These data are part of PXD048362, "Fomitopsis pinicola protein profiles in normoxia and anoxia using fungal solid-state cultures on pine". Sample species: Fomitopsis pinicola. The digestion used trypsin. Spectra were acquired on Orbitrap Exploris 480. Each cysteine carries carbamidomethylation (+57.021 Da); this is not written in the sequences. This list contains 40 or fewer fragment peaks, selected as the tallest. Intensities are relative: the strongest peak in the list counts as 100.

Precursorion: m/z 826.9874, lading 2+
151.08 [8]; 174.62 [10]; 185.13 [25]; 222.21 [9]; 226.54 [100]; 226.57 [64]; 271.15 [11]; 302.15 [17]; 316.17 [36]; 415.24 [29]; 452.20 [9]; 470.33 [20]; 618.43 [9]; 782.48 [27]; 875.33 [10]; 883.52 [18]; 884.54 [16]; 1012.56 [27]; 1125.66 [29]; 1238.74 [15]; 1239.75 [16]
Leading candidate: IAMVLLETPTNPLLK (almost certain)
Modified residues: none | Calculated mass: 1651.9583 Da | Error: +1.2 ppm | Explained intensity: 51% | Measured neutral mass: 1651.960 Da
Assignments: 185.13: b2; 302.15: AMV internal; 316.17: b3; 415.24: b4; 470.33: y4; 782.48: y7; 883.52: y8; 1012.56: y9; 1125.66: y10; 1238.74: y11; 1239.75: y11 isotope